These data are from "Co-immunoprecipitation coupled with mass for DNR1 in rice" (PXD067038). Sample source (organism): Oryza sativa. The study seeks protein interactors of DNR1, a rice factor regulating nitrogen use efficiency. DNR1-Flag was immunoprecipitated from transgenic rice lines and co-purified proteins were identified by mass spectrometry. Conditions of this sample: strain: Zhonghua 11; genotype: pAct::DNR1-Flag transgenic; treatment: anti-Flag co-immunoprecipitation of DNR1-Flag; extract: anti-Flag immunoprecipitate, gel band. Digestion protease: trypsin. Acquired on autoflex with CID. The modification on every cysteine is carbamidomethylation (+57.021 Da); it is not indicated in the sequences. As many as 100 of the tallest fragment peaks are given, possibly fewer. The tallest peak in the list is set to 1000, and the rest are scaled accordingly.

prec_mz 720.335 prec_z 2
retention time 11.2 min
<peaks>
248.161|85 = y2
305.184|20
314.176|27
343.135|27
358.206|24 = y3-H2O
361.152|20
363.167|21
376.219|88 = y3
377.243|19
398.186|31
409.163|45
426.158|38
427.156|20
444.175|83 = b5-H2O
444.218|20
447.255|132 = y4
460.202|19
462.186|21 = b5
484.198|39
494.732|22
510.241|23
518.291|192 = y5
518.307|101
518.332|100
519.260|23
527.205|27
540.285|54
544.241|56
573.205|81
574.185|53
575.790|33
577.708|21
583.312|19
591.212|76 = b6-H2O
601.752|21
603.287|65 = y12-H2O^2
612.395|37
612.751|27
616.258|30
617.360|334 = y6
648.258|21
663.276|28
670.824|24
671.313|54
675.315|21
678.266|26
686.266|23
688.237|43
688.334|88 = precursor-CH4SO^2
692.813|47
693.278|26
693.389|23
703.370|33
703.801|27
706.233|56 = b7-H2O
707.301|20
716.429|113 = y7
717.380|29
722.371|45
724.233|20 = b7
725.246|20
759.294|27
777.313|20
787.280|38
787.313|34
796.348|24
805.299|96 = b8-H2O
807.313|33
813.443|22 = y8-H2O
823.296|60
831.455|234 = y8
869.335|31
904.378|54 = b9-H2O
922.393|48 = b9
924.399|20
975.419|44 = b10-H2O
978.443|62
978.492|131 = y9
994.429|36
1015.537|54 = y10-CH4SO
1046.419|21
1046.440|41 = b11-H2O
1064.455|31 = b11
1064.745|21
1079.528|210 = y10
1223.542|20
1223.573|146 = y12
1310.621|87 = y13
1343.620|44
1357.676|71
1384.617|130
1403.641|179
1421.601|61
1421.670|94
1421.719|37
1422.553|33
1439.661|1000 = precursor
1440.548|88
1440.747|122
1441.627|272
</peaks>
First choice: ESGSTM(+15.99)DVVAAQTK
ID confidence: 99%
Modified residues: oxidation on M6 | Share of listed intensity explained: 53% | Observed mass: 1438.655 Da